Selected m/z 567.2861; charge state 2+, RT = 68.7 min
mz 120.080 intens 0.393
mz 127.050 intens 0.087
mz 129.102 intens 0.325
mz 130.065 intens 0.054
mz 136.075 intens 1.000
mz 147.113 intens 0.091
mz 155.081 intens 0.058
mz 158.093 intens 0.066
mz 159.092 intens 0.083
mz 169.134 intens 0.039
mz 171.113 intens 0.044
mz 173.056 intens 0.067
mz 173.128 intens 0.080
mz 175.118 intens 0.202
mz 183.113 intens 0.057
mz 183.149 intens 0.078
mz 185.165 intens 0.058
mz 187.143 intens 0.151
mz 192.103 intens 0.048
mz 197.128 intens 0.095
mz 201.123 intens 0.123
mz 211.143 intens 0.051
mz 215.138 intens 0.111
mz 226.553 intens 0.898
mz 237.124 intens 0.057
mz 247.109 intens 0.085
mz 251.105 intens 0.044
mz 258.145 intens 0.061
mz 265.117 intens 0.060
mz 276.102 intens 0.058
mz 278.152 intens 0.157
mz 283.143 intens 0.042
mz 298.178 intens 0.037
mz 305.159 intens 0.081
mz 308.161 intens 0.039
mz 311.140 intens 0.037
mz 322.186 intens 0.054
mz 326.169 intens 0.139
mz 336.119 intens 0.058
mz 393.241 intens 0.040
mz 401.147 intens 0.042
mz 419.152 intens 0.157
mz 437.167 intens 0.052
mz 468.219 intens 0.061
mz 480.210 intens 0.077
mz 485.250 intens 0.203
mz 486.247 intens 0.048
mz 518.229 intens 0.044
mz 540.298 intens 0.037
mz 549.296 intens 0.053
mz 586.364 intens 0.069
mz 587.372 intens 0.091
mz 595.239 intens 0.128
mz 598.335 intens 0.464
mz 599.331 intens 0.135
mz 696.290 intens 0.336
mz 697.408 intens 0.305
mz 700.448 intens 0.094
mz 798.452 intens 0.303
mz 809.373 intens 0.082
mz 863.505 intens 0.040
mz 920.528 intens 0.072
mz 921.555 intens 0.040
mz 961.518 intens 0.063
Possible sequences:
#1 GDYTVIYFR (70%)
#2 GDYTVLYFR (30%)
These differ only by I and L, which have the same mass.
Neutral mass: 1132.558 Da
Ions assigned for the first candidate: 136.075 -> imm. Y, 598.335 -> y4, 120.080 -> imm. F, 697.408 -> y5, 798.452 -> y6, 485.250 -> y3, 175.118 -> y1, 419.152 -> b4-H2O, 201.123 -> int TV, 247.109 -> int YT-H2O, 305.159 -> y2-NH3, 173.128 -> int TV-CO, 173.056 -> b2, 158.093 -> y1-NH3, 961.518 -> y7, 468.219 -> y3-NH3, 265.117 -> int YT, 336.119 -> b3, 237.124 -> int YT-CO, 183.113 -> int TV-H2O, 322.186 -> y2, 437.167 -> b4, 518.229 -> b5-H2O, 283.143 -> int YF-CO, 311.140 -> int YF

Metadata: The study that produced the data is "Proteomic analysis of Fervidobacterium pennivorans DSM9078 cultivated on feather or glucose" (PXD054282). The sample derives from Fervidobacterium pennivorans DSM 9078. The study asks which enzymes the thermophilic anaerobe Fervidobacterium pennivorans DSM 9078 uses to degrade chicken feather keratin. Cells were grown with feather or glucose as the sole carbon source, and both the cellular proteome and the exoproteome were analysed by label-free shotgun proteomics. Recorded for this sample: strain: DSM 9078; genome: CP003260. The proteins underwent trypsin digestion. The instrument was Orbitrap Exploris 480.